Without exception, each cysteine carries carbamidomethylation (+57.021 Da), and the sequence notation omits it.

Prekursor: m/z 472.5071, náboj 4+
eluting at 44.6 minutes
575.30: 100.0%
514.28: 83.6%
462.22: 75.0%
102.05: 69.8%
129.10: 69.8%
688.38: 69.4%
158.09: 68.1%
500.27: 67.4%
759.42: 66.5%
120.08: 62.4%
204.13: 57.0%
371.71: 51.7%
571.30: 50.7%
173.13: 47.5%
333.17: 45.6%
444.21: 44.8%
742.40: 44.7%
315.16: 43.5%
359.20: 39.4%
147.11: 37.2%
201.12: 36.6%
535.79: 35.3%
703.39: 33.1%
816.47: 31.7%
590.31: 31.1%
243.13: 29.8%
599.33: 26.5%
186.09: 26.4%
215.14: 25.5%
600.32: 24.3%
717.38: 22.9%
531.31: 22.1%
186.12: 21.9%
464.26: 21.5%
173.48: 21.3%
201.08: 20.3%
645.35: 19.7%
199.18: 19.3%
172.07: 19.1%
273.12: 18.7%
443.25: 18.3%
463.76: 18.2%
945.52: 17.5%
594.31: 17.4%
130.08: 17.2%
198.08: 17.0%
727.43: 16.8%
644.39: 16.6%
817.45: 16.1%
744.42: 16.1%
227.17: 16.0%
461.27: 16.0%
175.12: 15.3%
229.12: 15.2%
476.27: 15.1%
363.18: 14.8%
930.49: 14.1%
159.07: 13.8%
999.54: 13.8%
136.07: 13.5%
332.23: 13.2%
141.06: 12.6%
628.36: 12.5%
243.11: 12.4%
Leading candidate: KKLEEVTGNAELLEEGK [very high, 99%]
Mods: none
Theoretical neutral mass: 1885.9997 Da
Precursor mass error: -0.2 ppm
Matched intensity: 42%
Bond coverage: 12 of 16
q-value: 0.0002
Measured neutral mass: 1885.999 Da
Annotation:
575.30: 100.0% y5
514.28: 83.6% unassigned
462.22: 75.0% y4
102.05: 69.8% Imm-E
129.10: 69.8% b2++
688.38: 69.4% y6
158.09: 68.1% unassigned
500.27: 67.4% b9++
759.42: 66.5% unassigned
120.08: 62.4% unassigned
204.13: 57.0% y2
371.71: 51.7% unassigned
571.30: 50.7% unassigned
173.13: 47.5% unassigned
333.17: 45.6% y3
444.21: 44.8% y4-H2O
742.40: 44.7% unassigned
315.16: 43.5% y3-H2O
359.20: 39.4% unassigned
147.11: 37.2% y1
201.12: 36.6% unassigned
535.79: 35.3% b10++
703.39: 33.1% unassigned
816.47: 31.7% unassigned
590.31: 31.1% unassigned
243.13: 29.8% unassigned
599.33: 26.5% unassigned
186.09: 26.4% unassigned
215.14: 25.5% unassigned
600.32: 24.3% b11++
717.38: 22.9% unassigned
531.31: 22.1% unassigned
186.12: 21.9% y2-H2O
464.26: 21.5% unassigned
173.48: 21.3% unassigned
201.08: 20.3% unassigned
645.35: 19.7% unassigned
199.18: 19.3% unassigned
172.07: 19.1% unassigned
273.12: 18.7% internal-TGN
443.25: 18.3% b8++
463.76: 18.2% unassigned
945.52: 17.5% unassigned
594.31: 17.4% unassigned
130.08: 17.2% y1-NH3
198.08: 17.0% unassigned
727.43: 16.8% b6
644.39: 16.6% unassigned
817.45: 16.1% unassigned
744.42: 16.1% unassigned
227.17: 16.0% unassigned
461.27: 16.0% unassigned
175.12: 15.3% unassigned
229.12: 15.2% unassigned
476.27: 15.1% unassigned
363.18: 14.8% unassigned
930.49: 14.1% unassigned
159.07: 13.8% unassigned
999.54: 13.8% b9
136.07: 13.5% unassigned
332.23: 13.2% unassigned
141.06: 12.6% unassigned
628.36: 12.5% b5
243.11: 12.4% internal-GNA

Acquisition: The specimen is from Labeo rohita. Experimental condition: material: intestine tissue; treatment: vehicle (PBS injection); time: 48 hours post infection. The digestion used trypsin. Instrument = Orbitrap Fusion; fragmentation = HCD.